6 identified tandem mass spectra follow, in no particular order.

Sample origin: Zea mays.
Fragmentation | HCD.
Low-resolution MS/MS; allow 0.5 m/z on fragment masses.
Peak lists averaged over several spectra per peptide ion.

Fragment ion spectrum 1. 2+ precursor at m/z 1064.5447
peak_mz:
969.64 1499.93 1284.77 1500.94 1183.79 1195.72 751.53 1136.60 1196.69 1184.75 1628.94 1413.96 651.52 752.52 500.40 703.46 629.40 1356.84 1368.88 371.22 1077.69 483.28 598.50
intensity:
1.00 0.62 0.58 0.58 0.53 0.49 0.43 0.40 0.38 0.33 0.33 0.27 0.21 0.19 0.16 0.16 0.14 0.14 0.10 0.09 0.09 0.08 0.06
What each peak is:
969.64  y8
1499.93  y14
1284.77  y11
1500.94  y14 isotope
1183.79  y10
751.53  y6
1184.75  y10 isotope
1628.94  y15
752.52  y6 isotope
500.40  b4
629.40  b5
483.28  b4-NH3
First choice: WAELESGATTIAFTPLHQR
Reliability: 90%
Not ruled out: none
Modified residues: none | Elemental formula: C96H146N26O29 | Share of listed intensity explained: 68% | Residues the ladder does not order: W1-L4, S6-A8, T10-I11, A12-F13, T14-R19

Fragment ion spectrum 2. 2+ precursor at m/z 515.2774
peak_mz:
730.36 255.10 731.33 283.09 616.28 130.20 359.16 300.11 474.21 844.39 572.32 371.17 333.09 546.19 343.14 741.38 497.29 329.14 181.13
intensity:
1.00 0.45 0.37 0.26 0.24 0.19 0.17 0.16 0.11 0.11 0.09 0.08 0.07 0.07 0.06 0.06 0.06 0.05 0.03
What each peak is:
730.36  y7
731.33  y7 isotope
283.09  b2-NH3
616.28  y6
300.11  b2
474.21  y4
343.14  y3-H2O
First choice: WINAALDAR
Reliability: 90%
Not ruled out: none
Modified residues: none | Elemental formula: C46H72N14O13 | Share of listed intensity explained: 61% | Residues the ladder does not order: W1-I2, L6-R9

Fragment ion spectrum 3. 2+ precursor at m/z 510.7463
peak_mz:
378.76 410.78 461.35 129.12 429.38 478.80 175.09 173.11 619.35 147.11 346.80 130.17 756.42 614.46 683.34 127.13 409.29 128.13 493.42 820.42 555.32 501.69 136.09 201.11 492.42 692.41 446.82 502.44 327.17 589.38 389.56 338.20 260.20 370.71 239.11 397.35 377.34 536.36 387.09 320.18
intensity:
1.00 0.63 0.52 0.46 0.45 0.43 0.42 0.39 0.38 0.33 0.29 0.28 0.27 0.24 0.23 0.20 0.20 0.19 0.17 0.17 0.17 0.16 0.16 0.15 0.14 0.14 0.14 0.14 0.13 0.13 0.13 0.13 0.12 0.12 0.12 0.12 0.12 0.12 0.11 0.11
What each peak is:
410.78  y6++
461.35  y7++
129.12  y1-H2O
173.11  a2
147.11  y1
683.34  y5
820.42  y6
501.69  precursor-H2O++
201.11  b2
338.20  b3
260.20  y2
536.36  y4
320.18  b3-H2O
First choice: VTHM[Oxidation]EM[Oxidation]IK
Reliability: 99%
Not ruled out: none
Modified residues: oxidation on M4 and oxidation on M6 | Elemental formula: C42H73N11O14S2 | Share of listed intensity explained: 36% | Residues the ladder does not order: E5-M6

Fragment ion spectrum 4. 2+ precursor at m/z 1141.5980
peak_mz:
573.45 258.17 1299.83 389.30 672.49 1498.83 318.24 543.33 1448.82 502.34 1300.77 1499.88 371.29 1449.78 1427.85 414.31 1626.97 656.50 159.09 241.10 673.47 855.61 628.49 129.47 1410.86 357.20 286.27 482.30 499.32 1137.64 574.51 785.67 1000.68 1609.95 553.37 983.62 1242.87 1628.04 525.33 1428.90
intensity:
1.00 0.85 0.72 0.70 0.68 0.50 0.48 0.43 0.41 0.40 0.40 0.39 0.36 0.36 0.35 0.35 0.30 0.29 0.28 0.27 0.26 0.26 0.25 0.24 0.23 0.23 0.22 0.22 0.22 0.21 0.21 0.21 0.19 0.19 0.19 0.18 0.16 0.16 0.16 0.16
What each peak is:
573.45  y6
258.17  a2
1299.83  y13
389.30  y4
672.49  y7
1498.83  y15
318.24  y3
543.33  b4
502.34  y5
1300.77  y13 isotope
1499.88  y15 isotope
371.29  y4-H2O
1427.85  y14
414.31  b3
1626.97  y16
656.50  b5
673.47  y7 isotope
855.61  b7
628.49  a5
1410.86  y14-NH3
286.27  b2
1137.64  b10-NH3
574.51  y6 isotope
785.67  y8
1000.68  y10
1609.95  y16-NH3
983.62  b8
1242.87  y12
1628.04  y16 isotope
525.33  b4-H2O
1428.90  y14 isotope
First choice: WVQELQAQGNQNTIVALAGNK
Reliability: 99%
Not ruled out: none
Modified residues: none | Elemental formula: C99H160N30O32 | Share of listed intensity explained: 82% | Residues the ladder does not order: W1-V2, N10-Q11, N12-T13, G19-K21

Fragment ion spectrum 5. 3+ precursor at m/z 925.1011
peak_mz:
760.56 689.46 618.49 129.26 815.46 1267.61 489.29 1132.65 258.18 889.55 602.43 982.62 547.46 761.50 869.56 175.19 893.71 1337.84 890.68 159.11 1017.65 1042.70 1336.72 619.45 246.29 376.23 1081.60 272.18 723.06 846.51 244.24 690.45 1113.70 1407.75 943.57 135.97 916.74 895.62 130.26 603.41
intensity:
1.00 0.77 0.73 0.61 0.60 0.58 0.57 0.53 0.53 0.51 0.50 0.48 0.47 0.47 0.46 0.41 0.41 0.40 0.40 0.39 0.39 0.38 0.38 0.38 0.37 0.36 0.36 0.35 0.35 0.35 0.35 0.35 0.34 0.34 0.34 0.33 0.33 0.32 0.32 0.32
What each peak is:
760.56  y8
689.46  y7
618.49  y6
1267.61  b11
1132.65  y11
258.18  a2
889.55  y9
547.46  y5
761.50  y8 isotope
175.19  y1
159.11  imm(W)
1017.65  y10
1336.72  y13
619.45  y6 isotope
246.29  y2
690.45  y7 isotope
1407.75  y14
First choice: WVSGDN[Deamidated]HVEELVAGFDQEAAAAVMAR
Reliability: 90%
Not ruled out: none
Modified residues: deamidation on N6 | Elemental formula: C120H181N33O41S | Share of listed intensity explained: 48% | Residues the ladder does not order: W1-L11, G14-F15, A22-M24

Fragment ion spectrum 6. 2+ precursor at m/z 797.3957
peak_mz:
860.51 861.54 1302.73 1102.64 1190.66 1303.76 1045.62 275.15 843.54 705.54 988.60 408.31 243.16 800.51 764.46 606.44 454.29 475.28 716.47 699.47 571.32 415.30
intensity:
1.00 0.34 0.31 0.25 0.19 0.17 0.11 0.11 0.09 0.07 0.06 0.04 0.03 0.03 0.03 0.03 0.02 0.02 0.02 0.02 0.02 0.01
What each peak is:
860.51  y7
861.54  y7 isotope
1302.73  y12
1102.64  y10
1303.76  y12 isotope
1045.62  y9
275.15  b2-NH3
843.54  y7-NH3
988.60  y8
606.44  b6
475.28  b4-NH3
716.47  b7-H2O
First choice: YQLSGGQPPNVFMR
Reliability: 90%
Not ruled out: none
Modified residues: none | Elemental formula: C71H108N20O20S | Share of listed intensity explained: 85% | Residues the ladder does not order: Y1-Q2, L3-S4, P8-R14